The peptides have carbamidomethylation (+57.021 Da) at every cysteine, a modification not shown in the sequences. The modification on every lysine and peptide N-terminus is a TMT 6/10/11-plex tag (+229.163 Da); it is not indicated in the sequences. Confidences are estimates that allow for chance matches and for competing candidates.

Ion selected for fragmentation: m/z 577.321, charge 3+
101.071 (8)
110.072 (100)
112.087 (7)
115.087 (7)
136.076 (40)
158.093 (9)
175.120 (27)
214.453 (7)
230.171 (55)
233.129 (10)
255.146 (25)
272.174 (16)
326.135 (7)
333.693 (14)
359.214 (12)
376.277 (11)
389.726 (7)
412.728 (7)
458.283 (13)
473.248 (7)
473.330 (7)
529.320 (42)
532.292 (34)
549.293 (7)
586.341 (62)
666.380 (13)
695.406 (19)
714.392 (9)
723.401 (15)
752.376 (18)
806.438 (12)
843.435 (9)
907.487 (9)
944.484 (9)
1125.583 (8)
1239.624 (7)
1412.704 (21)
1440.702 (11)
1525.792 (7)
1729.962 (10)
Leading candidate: DLDRPESQSPK
Posterior probability: 90%
Elemental formula: C68[13C]8H126N18[15N]2O25 | Monoisotopic mass: 1728.9412 Da | Bond coverage: 3 of 10 | Protein's organism: Homo sapiens | Residues the ladder does not order: D1-L2, D3-S9
Annotation:
imm. Q: 101.071
imm. R-NH3: 112.087
cleaved tag: 230.171
y_3-NH3^2+: 272.174
y_1: 376.277
b_2: 458.283
y_2: 473.330
b_9-H2O: 1239.624

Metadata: Sample organism: Homo sapiens. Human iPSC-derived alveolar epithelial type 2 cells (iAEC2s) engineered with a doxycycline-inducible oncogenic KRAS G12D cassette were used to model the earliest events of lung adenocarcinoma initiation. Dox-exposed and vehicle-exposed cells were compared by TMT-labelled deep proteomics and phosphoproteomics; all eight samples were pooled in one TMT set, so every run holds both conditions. Experimental condition: strain: iPSC line with NKX2-1 GFP and SFTPC tdTomato reporters; material: iPSC-derived alveolar epithelial type 2 cells; genotype: doxycycline-inducible KRAS G12D in AAVS1; extract: whole proteome; tmt mix: doxycycline vs vehicle. The protein sample was treated with trypsin for digestion. Spectra were acquired on Q Exactive HF-X. Multiply charged fragments may be listed at their singly charged m/z, since the data were charge-deconvoluted.